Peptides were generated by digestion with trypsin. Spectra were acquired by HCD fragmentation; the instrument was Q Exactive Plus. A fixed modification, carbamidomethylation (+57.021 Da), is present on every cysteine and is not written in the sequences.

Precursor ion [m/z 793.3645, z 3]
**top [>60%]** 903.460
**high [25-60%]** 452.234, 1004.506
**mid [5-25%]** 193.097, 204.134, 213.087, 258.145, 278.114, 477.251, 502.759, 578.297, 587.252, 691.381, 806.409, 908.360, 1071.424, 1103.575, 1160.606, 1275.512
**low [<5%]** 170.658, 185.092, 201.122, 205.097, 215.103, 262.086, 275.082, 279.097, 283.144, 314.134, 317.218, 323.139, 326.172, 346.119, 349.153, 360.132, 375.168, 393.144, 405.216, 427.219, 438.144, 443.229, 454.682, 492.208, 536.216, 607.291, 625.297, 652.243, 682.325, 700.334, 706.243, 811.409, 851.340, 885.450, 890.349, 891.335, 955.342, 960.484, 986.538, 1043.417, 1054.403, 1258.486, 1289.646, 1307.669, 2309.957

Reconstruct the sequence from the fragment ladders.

The neutral mass of the precursor (m/z 793.3645, 3+) is 2377.072 Da.

y fragments, read from the C-terminus, starting with one water and one proton (19.018):
y2 204.134: +185.116 = a gap that fits G + K (order open)
y3 317.218: +113.084 = L/I
y4 477.251: +160.033 = C(+57.02)
y5 578.297: +101.046 = T
y6 691.381: +113.084 = L/I
y7 806.409: +115.028 = D
y8 903.460: +97.051 = P
y9 1004.506: +101.046 = T
y10 1103.575: +99.069 = V
y11 1160.606: +57.031 = G
y12 1307.669: +147.063 = F
The last y ion falls 1070.41 short of MH+, which corresponds to an unassigned stretch

b ions: N-terminus first, starting mass one proton (1.007):
b2 215.103: +214.096 = a gap that fits D + V (order open)
b4 492.208: +277.105 = a gap that fits N + Y (order open)
b5 652.243: +160.035 = C(+57.02)
b7 851.340: +199.097 = a gap that fits A + Q (order open)
b8 908.360: +57.020 = G
b9 1071.424: +163.064 = Y
b11 1275.512: +204.088 = a gap that fits F + G (order open)

That gives <214.096><277.105>C<199.097>GYFGVTPDLTCL<185.116>; these steps do not settle the rest. I and L are not distinguished.

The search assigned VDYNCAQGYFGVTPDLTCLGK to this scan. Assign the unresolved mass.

VD accounts for the 214.096 gap (calc. 214.095).
YN accounts for the 277.105 gap (calc. 277.106).
AQ accounts for the 199.097 gap (calc. 199.096).
GK accounts for the 185.116 gap (calc. 185.116).
Total: 2377.072 Da calculated, 2377.072 Da from the precursor.

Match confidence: near certain
Annotation:
mz,ion
204.134,y(2)
317.218,y(3)
477.251,y(4)
578.297,y(5)
691.381,y(6)
806.409,y(7)
903.460,y(8)
452.234,y(8)++
1004.506,y(9)
502.759,y(9)++
1103.575,y(10)
1160.606,y(11)
1307.669,y(12)
215.103,b(2)
492.208,b(4)
652.243,b(5)
851.340,b(7)
908.360,b(8)
1071.424,b(9)
1275.512,b(11)
885.450,y(8)-H2O
443.229,y(8)-H2O++
1289.646,y(12)-H2O
706.243,b(6)-NH3
890.349,b(8)-H2O
891.335,b(8)-NH3
1054.403,b(9)-NH3
1258.486,b(11)-NH3
185.092,int(PD-CO)
201.122,int(VT)
205.097,int(FG)
213.087,int(PD)
258.145,int(GVT)
262.086,int(TC)
275.082,int(NC)
278.114,int(YN)
279.097,int(DY)
314.134,int(TPD)
326.172,int(PDL)
346.119,int(NCA)
349.153,int(QGY)
360.132,int(CAQ)
375.168,int(LTC)
393.144,int(DYN)
405.216,int(FGVT)
427.219,int(TPDL)
438.144,int(YNC)
587.252,int(PDLTC)
700.334,int(PDLTCL)